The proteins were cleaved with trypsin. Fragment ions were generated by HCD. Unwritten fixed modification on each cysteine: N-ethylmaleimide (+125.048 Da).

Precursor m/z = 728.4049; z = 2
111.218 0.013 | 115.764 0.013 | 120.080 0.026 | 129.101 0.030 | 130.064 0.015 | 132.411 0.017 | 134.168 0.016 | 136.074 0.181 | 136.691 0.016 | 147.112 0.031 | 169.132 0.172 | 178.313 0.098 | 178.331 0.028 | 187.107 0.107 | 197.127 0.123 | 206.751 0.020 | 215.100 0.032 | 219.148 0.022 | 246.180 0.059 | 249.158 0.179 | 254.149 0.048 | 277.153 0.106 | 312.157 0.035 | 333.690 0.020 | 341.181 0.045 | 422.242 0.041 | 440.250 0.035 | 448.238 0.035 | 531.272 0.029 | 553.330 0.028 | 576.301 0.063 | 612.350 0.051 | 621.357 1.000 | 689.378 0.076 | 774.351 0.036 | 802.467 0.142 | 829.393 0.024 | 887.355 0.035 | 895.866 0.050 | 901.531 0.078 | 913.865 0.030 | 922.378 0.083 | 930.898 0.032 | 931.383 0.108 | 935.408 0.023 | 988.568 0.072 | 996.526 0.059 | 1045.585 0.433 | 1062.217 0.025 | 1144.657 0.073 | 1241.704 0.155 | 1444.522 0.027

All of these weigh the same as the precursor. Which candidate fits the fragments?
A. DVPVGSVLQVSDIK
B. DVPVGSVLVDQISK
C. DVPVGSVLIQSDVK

C, namely DVPVGSVLIQSDVK.

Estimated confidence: 99%
Assignments: 621.357 (y12++); 1045.585 (y10); 169.132 (int. VP-CO); 1241.704 (y12); 802.467 (y7); 197.127 (int. VP); 187.107 (a2); 901.531 (y8); 689.378 (y6); 1144.657 (y11); 988.568 (y9); 576.301 (y5); 246.180 (y2); 612.350 (y12-H2O++); 254.149 (int. PVG); 341.181 (int. PVGS); 440.250 (int. PVGSV); 448.238 (y4); 312.157 (b3); 215.100 (b2); 147.112 (y1); 129.101 (y1-H2O); 553.330 (int. PVGSVL)